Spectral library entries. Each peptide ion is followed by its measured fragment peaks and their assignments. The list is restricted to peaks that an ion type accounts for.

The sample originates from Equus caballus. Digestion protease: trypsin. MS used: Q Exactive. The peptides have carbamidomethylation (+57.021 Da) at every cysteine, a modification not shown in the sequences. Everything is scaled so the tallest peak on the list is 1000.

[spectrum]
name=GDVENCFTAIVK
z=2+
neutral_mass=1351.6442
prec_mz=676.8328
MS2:
[102.056, 186] [imm(E)]
[120.081, 388] [imm(F)]
[129.103, 468] [y1-H2O]
[130.087, 599] [y1-NH3]
[133.043, 184] [imm(C(cam))]
[147.113, 1000] [y1]
[155.082, 87] [int(TA-H2O)]
[173.056, 386] [b2]
[173.092, 91] [int(TA)]
[201.124, 270] [int(VE-CO)]
[226.083, 164] [int(EN-H2O)]
[229.119, 237] [int(VE)]
[244.094, 146] [int(EN)]
[244.130, 182] [a3]
[246.182, 792] [y2]
[272.125, 450] [b3]
[275.081, 158] [int(NC)]
[286.177, 152] [int(TAI)]
[302.151, 185] [int(FTA-H2O)]
[308.108, 85] [int(CF)]
[320.161, 159] [int(FTA)]
[359.266, 274] [y3]
[430.303, 347] [y4]
[531.352, 392] [y5]
[838.448, 191] [y7]
[952.492, 271] [y8]
[1081.533, 245] [y9]
Confidence: 0.99

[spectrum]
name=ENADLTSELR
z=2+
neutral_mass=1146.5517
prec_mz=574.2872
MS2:
[102.056, 408] [a1]
[112.088, 95] [imm(R-NH3)]
[158.093, 316] [y1-NH3]
[171.077, 100] [int(TS-H2O)]
[175.120, 596] [y1]
[186.088, 108] [int(NA)]
[187.072, 121] [int(AD)]
[189.088, 88] [int(TS)]
[199.072, 245] [int(SE-H2O)]
[201.124, 389] [int(DL-CO)]
[215.140, 148] [int(LT)]
[216.099, 112] [a2]
[217.083, 97] [int(SE)]
[226.083, 828] [b2-H2O]
[229.119, 193] [int(DL)]
[244.094, 263] [b2]
[271.177, 181] [y2-NH3]
[288.204, 631] [y2]
[297.120, 374] [b3-H2O]
[330.167, 46] [int(DLT)]
[412.148, 239] [b4-H2O]
[417.246, 42] [y3]
[504.279, 546] [y4]
[605.328, 1000] [y5]
[718.412, 711] [y6]
[833.440, 590] [y7]
[904.477, 377] [y8]
Confidence: 0.99